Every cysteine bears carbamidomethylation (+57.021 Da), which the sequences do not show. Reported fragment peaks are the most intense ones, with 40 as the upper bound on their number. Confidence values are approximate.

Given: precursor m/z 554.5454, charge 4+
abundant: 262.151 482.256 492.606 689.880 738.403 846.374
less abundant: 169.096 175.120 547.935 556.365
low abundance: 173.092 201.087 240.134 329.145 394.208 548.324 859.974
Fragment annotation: 175.120: y1 | 556.365: y4 | 548.324: y9^2 | 689.880: y12^2 | 738.403: y13^2 | 492.606: y13^3 | 859.974: y16^2 | 201.087: b2 | 329.145: b3 | 173.092: a2 | 169.096: internal-PA | 240.134: internal-PAA
Best candidate: AEQPAAATPPADQPAKDKPRR 0.90
Calculated mass: 2214.1505 Da
Precursor error: +0.9 ppm
Explained intensity: 63%
Cleavages seen: 8 of 20
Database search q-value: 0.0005
Protein match: ATP-dependent RNA helicase RhlB (rhlB, A5W8U0)
Neutral mass: 2214.152 Da

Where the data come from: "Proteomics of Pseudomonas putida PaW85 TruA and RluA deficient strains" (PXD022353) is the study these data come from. The sample was prepared from Pseudomonas putida KT2440. Sample conditions: strain: PaW85 (KT2440 isogenic); material: whole cells; genotype: wild type; medium: M9 glucose + casamino acids; time: mid-log phase. The proteins underwent trypsin digestion. Analysis was carried out on LTQ Orbitrap XL.